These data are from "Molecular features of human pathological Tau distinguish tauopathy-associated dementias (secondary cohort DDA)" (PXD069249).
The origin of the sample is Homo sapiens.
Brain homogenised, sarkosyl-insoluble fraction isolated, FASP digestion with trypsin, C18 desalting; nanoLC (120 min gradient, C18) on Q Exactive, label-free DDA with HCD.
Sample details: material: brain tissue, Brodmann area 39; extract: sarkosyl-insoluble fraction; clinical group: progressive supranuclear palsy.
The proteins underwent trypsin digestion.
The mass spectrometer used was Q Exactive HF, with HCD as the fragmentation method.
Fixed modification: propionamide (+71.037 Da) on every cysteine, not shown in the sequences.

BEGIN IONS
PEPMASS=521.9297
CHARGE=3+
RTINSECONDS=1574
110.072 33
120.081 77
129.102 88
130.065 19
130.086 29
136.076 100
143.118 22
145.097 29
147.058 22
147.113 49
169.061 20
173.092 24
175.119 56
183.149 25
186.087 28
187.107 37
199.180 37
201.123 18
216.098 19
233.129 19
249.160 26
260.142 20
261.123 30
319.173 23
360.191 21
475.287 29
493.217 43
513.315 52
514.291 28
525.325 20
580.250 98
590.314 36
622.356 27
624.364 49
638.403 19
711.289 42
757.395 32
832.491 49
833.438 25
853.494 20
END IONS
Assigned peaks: 175.119 [y1] | 319.173 [y3] | 493.217 [y4] | 580.250 [y5] | 711.289 [y6] | 525.325 [b4] | 638.403 [b5] | 853.494 [b7]
ID: KPIWLSQMSCSGR
Reliability: high
Theoretical neutral mass: 1562.7698 Da | Share of listed intensity explained: 22% | From protein: CD5 antigen-like (CD5L, O43866) | Residues: 199-211